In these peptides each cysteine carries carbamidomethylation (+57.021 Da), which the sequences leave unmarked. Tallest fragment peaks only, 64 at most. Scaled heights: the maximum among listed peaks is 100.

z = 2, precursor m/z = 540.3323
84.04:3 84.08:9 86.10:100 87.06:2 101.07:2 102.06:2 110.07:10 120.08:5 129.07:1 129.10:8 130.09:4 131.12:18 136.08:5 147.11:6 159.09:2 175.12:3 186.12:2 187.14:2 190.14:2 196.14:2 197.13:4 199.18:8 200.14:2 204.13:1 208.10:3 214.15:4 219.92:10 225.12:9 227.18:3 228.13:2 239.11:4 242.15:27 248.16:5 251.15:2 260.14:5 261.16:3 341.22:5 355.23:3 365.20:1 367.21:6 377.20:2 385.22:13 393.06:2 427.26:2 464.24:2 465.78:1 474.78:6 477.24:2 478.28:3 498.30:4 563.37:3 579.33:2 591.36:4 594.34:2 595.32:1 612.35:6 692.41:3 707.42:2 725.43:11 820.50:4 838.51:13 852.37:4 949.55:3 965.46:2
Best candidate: IQILNIHTK, probability 99%
PTMs: none
Molecular formula: C49H86N14O13
Calculated mass: 1078.6499 Da
Mass error: +0.2 ppm
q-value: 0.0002
Taxon: Plasmodium falciparum
Precursor neutral mass: 1078.650 Da
Order not fixed by the main ion series: I1-Q2
Fragment matches: {"immonium Q-NH3": 84.04, "immonium K-NH3": 84.08, "immonium L/I": 86.10, "immonium N": 87.06, "immonium Q": 101.07, "immonium H": 110.07, "y1-H2O": 129.10, "y1-NH3": 130.09, "y1": 147.11, "int(IL-CO)": 199.18, "int(LN-CO)": 200.14, "a2": 214.15, "b2-NH3": 225.12, "int(IL)": 227.18, "int(LN)": 228.13, "int(HT)": 239.11, "b2": 242.15, "y2": 248.16, "int(IH)": 251.15, "int(ILN)": 341.22, "b3": 355.23, "y3-H2O": 367.21, "y3": 385.22, "y8-H2O²⁺": 474.78, "int(LNIH)": 478.28, "y4": 498.30, "y5-H2O": 594.34, "y5-NH3": 595.32, "y5": 612.35, "y6-H2O": 707.42, "y6": 725.43, "y7-H2O": 820.50, "y7": 838.51, "y8-NH3": 949.55}

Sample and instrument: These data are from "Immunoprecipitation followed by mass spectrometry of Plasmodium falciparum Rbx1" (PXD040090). The sample was taken from Plasmodium falciparum 3D7. Sample details: genotype: episomal PfRbx1-myc expression; treatment: Myc-Trap immunoprecipitation; extract: anti-Myc immunoprecipitate eluate. Digestion protease: trypsin. The measurements used Q Exactive HF as the mass spectrometer and HCD for fragmentation.